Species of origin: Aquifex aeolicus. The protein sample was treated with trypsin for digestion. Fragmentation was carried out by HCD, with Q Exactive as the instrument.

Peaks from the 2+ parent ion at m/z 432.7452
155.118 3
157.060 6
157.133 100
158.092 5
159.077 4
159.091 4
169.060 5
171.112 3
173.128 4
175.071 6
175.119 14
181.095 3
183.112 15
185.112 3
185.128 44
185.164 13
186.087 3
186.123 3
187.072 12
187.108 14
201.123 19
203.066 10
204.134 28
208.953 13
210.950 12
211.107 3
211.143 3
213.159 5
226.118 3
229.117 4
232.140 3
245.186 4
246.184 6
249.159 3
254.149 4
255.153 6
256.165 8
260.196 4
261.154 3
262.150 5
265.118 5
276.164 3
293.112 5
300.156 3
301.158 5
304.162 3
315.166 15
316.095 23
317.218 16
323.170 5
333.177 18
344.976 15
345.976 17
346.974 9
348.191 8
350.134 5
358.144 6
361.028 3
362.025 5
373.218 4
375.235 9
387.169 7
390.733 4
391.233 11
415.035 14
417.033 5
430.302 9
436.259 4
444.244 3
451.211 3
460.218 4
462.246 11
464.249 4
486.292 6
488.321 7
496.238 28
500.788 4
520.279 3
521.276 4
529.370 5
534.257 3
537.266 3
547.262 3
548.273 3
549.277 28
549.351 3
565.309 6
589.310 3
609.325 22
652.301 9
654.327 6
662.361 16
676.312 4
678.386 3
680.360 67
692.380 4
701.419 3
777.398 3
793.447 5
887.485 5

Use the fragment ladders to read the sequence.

Neutral mass 863.476 Da (precursor m/z 432.7452, 2+).

Series: y; read from: C-terminus; start: water plus a proton (19.018):
y2 204.134: +185.116 = a mass that would fit G + K
y3 333.177: +129.043 = E
y4 496.238: +163.061 = Y
y5 609.325: +113.087 = L/I
y6 680.360: +71.035 = A
y7 793.447: +113.087 = L/I
Last y ion to whole peptide (MH+): 71.04 = A

b ladder, read from the N-terminal end, beginning with a proton (1.007):
b2 185.128: +184.121 = a mass that would fit A + L/I
b3 256.165: +71.037 = A

These steps get as far as ALALYE[185.116], leaving the gaps open. I and L are not distinguished.

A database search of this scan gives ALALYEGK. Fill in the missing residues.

GK accounts for the 185.116 gap (calc. 185.116).
Peptide mass: 863.475 Da (calculated).

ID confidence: 99%
Fragment matches:
a2	157.133
b2	185.128
y2-H2O	186.123
y2-NH3	187.108
y2	204.134
b3	256.165
y3-H2O	315.166
y3	333.177
int ALY	348.191
int YEG	350.134
y4	496.238
y5	609.325
y6	680.360
y7	793.447